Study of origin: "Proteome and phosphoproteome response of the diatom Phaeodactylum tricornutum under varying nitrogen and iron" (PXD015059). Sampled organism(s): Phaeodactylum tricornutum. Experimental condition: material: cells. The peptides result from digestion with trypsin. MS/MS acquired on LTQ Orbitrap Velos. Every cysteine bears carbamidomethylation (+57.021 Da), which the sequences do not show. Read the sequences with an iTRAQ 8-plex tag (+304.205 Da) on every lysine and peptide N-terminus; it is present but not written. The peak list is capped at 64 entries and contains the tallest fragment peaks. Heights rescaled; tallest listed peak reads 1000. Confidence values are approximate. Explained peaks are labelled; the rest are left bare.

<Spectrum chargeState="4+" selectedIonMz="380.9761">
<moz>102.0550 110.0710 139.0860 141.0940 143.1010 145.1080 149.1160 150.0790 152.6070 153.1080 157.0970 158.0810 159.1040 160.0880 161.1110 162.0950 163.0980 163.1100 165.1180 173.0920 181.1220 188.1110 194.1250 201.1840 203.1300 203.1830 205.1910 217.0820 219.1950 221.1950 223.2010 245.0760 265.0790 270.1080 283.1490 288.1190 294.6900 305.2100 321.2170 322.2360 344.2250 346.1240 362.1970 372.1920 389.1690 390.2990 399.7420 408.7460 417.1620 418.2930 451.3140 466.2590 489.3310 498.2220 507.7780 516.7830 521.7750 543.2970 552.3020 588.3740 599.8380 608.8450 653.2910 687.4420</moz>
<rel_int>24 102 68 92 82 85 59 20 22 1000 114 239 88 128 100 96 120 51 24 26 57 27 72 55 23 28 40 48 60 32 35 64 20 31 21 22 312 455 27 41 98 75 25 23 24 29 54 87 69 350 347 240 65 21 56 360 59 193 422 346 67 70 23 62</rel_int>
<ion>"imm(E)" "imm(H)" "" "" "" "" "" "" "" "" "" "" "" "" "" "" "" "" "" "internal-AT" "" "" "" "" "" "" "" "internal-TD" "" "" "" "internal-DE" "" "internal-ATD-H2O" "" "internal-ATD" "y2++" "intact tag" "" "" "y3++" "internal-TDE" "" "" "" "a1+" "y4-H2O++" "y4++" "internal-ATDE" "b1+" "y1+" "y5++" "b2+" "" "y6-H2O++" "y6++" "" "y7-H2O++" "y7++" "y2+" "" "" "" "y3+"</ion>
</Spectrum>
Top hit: LATDEVHK
Match confidence: high, 99%
Modifications: only the fixed ones; Theoretical neutral mass: 1519.8820 Da; Mass error: -4.4 ppm; Intensity explained: 55%; Bond coverage: 7 of 7; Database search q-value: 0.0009; Taxon: Phaeodactylum tricornutum; Neutral mass: 1519.875 Da